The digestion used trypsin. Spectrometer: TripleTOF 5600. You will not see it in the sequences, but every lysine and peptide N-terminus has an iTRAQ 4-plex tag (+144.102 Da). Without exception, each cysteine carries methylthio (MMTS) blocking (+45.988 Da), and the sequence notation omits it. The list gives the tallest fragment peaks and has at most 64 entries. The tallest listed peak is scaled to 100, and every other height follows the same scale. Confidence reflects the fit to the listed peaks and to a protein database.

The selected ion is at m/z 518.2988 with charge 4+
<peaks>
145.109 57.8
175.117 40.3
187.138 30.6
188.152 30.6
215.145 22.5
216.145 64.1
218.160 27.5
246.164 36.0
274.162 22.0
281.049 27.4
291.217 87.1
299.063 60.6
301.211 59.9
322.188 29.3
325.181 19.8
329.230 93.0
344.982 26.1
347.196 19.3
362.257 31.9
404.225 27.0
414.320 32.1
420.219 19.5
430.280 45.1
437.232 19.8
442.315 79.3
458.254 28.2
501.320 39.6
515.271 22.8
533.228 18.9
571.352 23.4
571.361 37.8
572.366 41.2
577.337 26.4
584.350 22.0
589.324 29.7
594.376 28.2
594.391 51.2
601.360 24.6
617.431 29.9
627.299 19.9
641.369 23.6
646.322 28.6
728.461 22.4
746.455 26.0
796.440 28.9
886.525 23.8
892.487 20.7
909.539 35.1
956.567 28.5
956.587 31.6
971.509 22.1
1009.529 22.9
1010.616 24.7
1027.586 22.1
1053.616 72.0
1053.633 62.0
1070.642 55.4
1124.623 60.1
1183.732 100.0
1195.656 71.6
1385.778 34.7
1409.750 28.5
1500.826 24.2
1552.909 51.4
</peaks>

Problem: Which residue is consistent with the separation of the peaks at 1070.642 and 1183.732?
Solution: The residue mass of leucine or isoleucine (L/I) is 113.084, which matches the gap of 113.090.

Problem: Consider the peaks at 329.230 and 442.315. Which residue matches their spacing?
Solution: Gap of 113.085 observed, consistent with residue mass 113.084 for leucine or isoleucine (L/I).

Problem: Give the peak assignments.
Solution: tag ion at 145.109 | y1 at 175.117 | a1 at 188.152 | b1 at 216.145 | b2 at 329.230 | a3 at 414.320 | y2-NH3 at 430.280 | b3 at 442.315 | y3-NH3 at 501.320 | b4 at 571.361 | y4 at 617.431 | y10-NH3++ at 641.369 | y5-H2O at 728.461 | y5 at 746.455 | y7-NH3 at 956.567 | y8-NH3 at 1053.633 | y8 at 1070.642 | y9 at 1183.732 | y11 at 1385.778

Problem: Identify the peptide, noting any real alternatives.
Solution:
  ALLENSDLPAREVAKR [confident]

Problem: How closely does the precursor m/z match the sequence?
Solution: The error is -8.5 ppm relative to the theoretical m/z of 518.3032.